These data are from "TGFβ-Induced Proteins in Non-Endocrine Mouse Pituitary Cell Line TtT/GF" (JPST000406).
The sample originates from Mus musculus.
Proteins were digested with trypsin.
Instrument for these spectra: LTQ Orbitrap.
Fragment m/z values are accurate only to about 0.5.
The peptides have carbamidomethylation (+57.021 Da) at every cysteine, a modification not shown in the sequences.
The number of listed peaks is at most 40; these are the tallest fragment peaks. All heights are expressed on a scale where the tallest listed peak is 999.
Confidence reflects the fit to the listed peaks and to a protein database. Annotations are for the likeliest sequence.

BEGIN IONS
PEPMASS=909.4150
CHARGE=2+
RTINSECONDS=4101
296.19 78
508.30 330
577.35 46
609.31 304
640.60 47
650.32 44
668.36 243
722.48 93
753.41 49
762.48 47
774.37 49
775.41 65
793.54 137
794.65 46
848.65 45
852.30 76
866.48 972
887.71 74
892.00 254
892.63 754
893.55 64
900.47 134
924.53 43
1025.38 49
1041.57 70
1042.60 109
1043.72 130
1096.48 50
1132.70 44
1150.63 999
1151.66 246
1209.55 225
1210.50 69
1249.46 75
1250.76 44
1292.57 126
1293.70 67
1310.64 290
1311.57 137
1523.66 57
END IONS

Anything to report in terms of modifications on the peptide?
Reportable modification: yes; a heavy SILAC label on R16.

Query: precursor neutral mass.
1816.815 Da, calculated as (m/z − 1.00728) × 2.

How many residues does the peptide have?
Residue count: 16.

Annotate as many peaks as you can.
[(296.19, "y2"), (508.30, "y4"), (609.31, "y5"), (722.48, "y6"), (793.54, "y7"), (924.53, "y8"), (1150.63, "y10"), (1523.66, "y14"), (762.48, "y14^2+"), (668.36, "b6"), (1025.38, "b9"), (1096.48, "b10"), (1209.55, "b11"), (1310.64, "b12"), (775.41, "y7-H2O"), (1132.70, "y10-H2O"), (753.41, "y14-H2O^2+"), (650.32, "b6-H2O"), (1292.57, "b12-H2O"), (866.48, "a8"), (900.47, "prec-H2O^2+"), (794.65, "y7 isotope"), (1151.66, "y10 isotope"), (1210.50, "b11 isotope"), (1293.70, "b12-H2O isotope"), (1311.57, "b12 isotope")]

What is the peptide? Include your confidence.
FFGGCVPEMALTPDDR(+6.02) (confident)

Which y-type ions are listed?
y2, y4, y5, y6, y7, y8, y10 and y14.

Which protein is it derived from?
Methionine--tRNA ligase, cytoplasmic (Mars1, Q68FL6), residues 666 to 681.

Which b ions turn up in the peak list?
b6, b9, b10, b11 and b12.

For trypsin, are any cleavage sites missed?
None were missed.